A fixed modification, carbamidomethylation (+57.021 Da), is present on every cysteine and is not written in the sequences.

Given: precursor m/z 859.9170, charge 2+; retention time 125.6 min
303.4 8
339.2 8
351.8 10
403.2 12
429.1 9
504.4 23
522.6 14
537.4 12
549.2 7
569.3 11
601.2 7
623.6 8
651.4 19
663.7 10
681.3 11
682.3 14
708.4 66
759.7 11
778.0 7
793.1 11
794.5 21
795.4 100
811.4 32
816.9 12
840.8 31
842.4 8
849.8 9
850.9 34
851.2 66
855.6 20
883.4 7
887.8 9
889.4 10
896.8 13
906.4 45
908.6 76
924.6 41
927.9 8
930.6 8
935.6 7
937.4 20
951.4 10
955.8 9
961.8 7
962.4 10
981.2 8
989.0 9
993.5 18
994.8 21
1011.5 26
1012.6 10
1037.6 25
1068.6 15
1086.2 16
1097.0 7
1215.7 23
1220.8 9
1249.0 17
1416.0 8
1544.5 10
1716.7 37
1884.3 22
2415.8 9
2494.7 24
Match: LEDNPIEISGFTVER
Certainty: 99%
Mods: none; Chemical formula: C75H119N19O27; Calculated mass: 1717.8523 Da; Precursor error: -19.1 ppm; Matched intensity: 51%; Cleavages seen: 9 of 14; Protein: Methylene-tetrahydrofolate reductase C terminal domain-containing protein (dnm_036660, A0A975BLW3); Precursor neutral mass: 1717.819 Da
Peak annotations: y7 at 795.4 | y8 at 908.6 | precursor-H2O++ at 851.2 | y6 at 708.4 | b8 at 924.6 | b7 at 811.4 | b9 at 1011.5 | y9 at 1037.6 | y4 at 504.4 | b11 at 1215.7 | b7-NH3 or y14-H2O++ at 794.5 | y5 at 651.4 | b9-H2O at 993.5 | b10 at 1068.6 | b6 at 682.3 | y3 at 403.2 | b5 at 569.3 | y12++ at 681.3 | b9 iso1 at 1012.6

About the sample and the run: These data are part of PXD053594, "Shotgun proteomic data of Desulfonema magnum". Species: Desulfonema magnum str. Montpellier. The study asks how the sulfate-reducing Desulfobacteraceae family achieves its broad substrate range, using proteogenomics of six representative species grown on many substrates. This dataset holds shotgun proteomes of Desulfonema magnum cells grown with different single organic substrates (aliphatic acids and aromatic compounds), one run per substrate here. Digestion: trypsin. The instrument used was Bruker Daltonics amaZon series. The fragment scans are low resolution (about ±0.5 m/z).